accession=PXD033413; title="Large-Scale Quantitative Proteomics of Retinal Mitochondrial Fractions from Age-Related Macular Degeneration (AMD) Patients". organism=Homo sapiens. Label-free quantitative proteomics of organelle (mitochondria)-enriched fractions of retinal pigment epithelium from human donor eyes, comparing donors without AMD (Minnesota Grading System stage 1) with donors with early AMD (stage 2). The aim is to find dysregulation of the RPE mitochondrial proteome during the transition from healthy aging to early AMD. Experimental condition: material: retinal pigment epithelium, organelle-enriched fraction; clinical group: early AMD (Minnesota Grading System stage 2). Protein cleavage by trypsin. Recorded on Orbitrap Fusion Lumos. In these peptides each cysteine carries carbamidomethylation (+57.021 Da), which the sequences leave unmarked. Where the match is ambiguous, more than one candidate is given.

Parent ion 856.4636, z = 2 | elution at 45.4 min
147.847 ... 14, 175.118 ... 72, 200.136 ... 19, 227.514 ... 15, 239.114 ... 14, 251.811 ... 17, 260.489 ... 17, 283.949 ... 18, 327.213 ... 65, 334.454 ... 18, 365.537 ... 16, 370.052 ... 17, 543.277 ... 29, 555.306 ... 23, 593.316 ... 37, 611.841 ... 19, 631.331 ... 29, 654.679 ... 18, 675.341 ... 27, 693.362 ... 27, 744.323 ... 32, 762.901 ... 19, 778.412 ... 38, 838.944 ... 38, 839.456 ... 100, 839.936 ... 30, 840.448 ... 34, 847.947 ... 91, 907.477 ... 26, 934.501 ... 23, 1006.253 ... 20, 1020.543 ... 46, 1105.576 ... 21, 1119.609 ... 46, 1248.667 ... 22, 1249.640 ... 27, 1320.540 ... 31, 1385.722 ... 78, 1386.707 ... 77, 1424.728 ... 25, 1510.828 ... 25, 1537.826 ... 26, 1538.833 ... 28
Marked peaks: 175.118: y1, 327.213: b3, 593.316: b5, 631.331: b12++, 693.362: y12++, 762.901: y13-NH3++, 778.412: y7, 847.947: p-NH3++, 907.477: y8, 934.501: b8, 1020.543: y9, 1105.576: b10, 1119.609: y10, 1248.667: y11, 1385.722: y12, 1424.728: b13, 1537.826: b14, 1538.833: b14 13C
Peptide matches:
1. GLRHEVLEGNVGYLR (0.99)
Mods: none; Elemental formula: C75H122N24O22; Monoisotopic mass: 1710.9166 Da; Precursor error: -2.3 ppm; Explained intensity: 51%; Cleavages seen: 10 of 14; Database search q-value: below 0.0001; Protein's organism: Homo sapiens; Precursor neutral mass: 1710.913 Da; Order not shown by the fragments: G1-R3, G9-N10, V11-G12